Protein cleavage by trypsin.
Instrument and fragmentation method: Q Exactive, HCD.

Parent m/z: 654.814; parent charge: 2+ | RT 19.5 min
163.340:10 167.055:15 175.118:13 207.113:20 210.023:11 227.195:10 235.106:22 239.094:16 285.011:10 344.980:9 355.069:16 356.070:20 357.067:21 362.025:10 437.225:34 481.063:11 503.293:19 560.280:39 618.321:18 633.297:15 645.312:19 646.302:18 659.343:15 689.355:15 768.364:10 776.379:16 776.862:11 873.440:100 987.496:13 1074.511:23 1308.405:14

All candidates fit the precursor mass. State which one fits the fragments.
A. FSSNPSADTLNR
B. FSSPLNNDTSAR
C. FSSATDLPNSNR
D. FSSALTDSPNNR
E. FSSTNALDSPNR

FSSNPSADTLNR, option A. The matched b and y ions number 10 for A, 4 for B, 4 for C, 4 for D and 4 for E.

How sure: near certain, 99%
Peak annotations: {"y8": 873.440, "y8(2+)": 437.225, "y10": 1074.511, "b2": 235.106, "a2": 207.113, "y4": 503.293, "y5": 618.321, "precursor-NH3(2+)": 646.302, "y7": 776.379, "y6": 689.355, "y1": 175.118, "y9": 987.496}